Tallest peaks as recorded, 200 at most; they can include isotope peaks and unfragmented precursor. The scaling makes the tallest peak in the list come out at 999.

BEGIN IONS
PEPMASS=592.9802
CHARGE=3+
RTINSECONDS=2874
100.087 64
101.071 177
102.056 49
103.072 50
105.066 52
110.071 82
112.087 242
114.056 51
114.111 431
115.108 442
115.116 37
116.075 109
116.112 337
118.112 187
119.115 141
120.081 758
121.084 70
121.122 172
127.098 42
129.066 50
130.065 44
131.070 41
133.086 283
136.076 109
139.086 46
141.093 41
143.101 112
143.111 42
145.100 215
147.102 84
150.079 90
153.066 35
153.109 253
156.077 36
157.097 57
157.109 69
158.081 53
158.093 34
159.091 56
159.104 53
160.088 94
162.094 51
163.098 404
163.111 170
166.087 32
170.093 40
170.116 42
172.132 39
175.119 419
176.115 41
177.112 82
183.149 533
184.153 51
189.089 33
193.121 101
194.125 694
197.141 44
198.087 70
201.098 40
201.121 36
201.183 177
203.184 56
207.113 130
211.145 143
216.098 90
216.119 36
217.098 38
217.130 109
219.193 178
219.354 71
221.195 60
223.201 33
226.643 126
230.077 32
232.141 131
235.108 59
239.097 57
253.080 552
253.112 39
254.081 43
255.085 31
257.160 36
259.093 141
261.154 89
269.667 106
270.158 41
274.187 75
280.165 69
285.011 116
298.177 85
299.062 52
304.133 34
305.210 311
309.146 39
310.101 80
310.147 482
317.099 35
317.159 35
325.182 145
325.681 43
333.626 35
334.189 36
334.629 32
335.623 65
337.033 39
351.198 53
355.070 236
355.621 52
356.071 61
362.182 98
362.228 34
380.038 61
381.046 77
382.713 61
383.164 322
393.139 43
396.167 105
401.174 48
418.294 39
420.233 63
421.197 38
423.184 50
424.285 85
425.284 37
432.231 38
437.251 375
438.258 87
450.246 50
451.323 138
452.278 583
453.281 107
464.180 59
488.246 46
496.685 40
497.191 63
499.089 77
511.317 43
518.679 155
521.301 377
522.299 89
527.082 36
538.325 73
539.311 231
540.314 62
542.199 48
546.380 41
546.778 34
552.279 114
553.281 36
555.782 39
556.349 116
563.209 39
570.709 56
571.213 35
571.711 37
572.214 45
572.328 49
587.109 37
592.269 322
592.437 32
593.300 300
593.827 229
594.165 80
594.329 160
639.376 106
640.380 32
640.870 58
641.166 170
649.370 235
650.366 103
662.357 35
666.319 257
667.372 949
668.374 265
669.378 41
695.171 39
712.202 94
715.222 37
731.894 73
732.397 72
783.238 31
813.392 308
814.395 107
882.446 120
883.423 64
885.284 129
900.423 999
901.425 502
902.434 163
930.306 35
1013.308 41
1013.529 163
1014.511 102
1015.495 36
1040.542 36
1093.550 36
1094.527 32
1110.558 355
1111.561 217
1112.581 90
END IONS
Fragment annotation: y1 +R 175.119 | y2 +V 274.187 | y3 +Y 437.251 | y4 +D 552.279 | y5 +N 666.319 | y6 +F 813.392 | y7 +S 900.423 | y9 +PL 1110.558 | y9^2 555.782 | b1 +(+304.21)-F 452.278 | b2 +S 539.311 | b3 +Q 667.372 | y1-H2O 157.109 | y1-NH3 158.093 | y2-NH3 257.160 | y9-H2O^2 546.778 | b2-H2O 521.301 | a1 424.285 | a2 511.317 | a3 639.376 | int(PLS-H2O) 280.165 | int(PLS) 298.177 | int(NDY) 393.139 | int(SFND) 464.180 | immonium Q 101.071 | immonium R-NH3 112.087 | immonium Y 136.076 | tag ion 305.210 | reporter ion 114.111 | reporter ion 115.108 | reporter ion 115.116 | reporter ion 116.112 | reporter ion 118.112 | reporter ion 119.115 | reporter ion 121.122 | a1 isotope 425.284 | y3 isotope 438.258 | b1 isotope 453.281 | b2 isotope 540.314 | y4 isotope 553.281 | a3 isotope 640.380 | b3 isotope 668.374 | b3 2nd isotope 669.378 | y6 isotope 814.395 | y7 isotope 901.425 | y7 2nd isotope 902.434 | y9 isotope 1111.561
Peptide candidates:
* (+304.21)-FSQPLSFNDYVR | 99%
Modified residues: an iTRAQ 8-plex tag on the N-terminus; Molecular formula: C75[13C]7H121N20[15N]O23; Precursor mass error: +2.2 ppm; Observed mass: 1775.919 Da

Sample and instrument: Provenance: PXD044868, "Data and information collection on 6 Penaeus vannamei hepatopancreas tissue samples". The analysed material came from Penaeus vannamei. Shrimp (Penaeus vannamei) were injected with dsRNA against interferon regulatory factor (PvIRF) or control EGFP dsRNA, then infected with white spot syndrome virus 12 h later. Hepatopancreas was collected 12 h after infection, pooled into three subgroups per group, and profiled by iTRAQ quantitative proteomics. Recorded for this sample: material: hepatopancreas; treatment: white spot syndrome virus infection; time: 12 h post infection. The enzyme used for digestion was trypsin. Mass spectrometer used: Q Exactive HF.